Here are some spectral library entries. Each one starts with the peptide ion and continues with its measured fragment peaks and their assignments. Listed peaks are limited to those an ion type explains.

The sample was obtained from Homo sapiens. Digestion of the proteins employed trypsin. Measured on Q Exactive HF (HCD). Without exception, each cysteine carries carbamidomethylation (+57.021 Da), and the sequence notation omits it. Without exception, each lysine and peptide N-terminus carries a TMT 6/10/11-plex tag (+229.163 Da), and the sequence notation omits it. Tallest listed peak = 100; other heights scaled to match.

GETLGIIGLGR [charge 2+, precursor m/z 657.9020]
112.087	6	immonium R-17
158.092	12	y1-17
175.119	23	y1
215.114	9	y2-17
230.170	100	cleaved tag
287.191	7	b1
388.239	8	a2
402.246	6	y4
416.234	11	b2
517.282	12	b3
630.366	9	b4
685.435	6	y7
687.387	56	b5
772.476	13	a6
798.518	5	y8
800.472	30	b6
899.568	11	y9
913.556	6	b7
970.577	10	b8
Reliability: 99%

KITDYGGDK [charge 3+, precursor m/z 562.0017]
136.076	5	immonium Y
230.170	100	cleaved tag
294.218	17	b1^2+
350.760	10	b2^2+
376.276	57	y1
401.284	7	b3^2+
458.797	55	b4^2+
491.302	5	y2
548.325	7	y3
568.840	6	b6^2+
587.429	11	b1
605.346	18	y4
654.864	8	b8^2+
768.409	29	y5
883.433	5	y6
916.586	13	b4
984.485	9	y7
1097.565	5	y8
Reliability: 99%

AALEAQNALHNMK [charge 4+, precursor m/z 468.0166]
110.072	80	immonium H
158.092	6	internal NA-28
185.127	9	internal AL
186.087	9	internal NA
200.103	6	internal AQ
230.170	41	cleaved tag
243.109	5	internal QN
251.150	8	internal LH
252.109	6	internal HN
273.212	10	a1
301.207	38	b1
314.146	6	internal AQN
344.249	20	a2
371.199	3	y4-17^2+
372.244	100	b2
376.276	35	y1
379.713	22	y4^2+
457.333	13	a3
485.328	71	b3
507.316	29	y2
584.311	4	y8-17^2+
586.377	10	a4
604.333	7	y3-17
614.371	49	b4
621.359	59	y3
685.408	5	b5
758.418	21	y4
871.501	5	y5
Reliability: 99%

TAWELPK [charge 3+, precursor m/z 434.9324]
159.092	14	immonium W
230.170	55	cleaved tag
237.168	25	y2^2+
303.223	6	a1
331.218	25	b1
358.229	3	y4^2+
359.249	2	y1-17
374.260	12	a2
376.276	71	y1
384.244	5	b2-18
402.255	62	b2
473.328	100	y2
560.341	19	a3
588.336	36	b3
689.382	23	a4
717.376	48	b4
Reliability: 99%

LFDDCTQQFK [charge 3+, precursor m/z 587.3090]
120.081	41	immonium F
133.043	13	immonium C(cam)
230.114	6	internal TQ
230.170	98	cleaved tag
231.061	5	internal DD
315.259	18	a1
343.254	46	b1
376.276	100	y1
490.323	33	b2
523.344	63	y2
605.350	65	b3
634.376	21	y3-17
651.403	27	y3
720.377	75	b4
762.435	13	y4-17
852.412	17	a5
880.407	14	b5
880.508	6	y5
963.444	6	b6-18
Reliability: 99%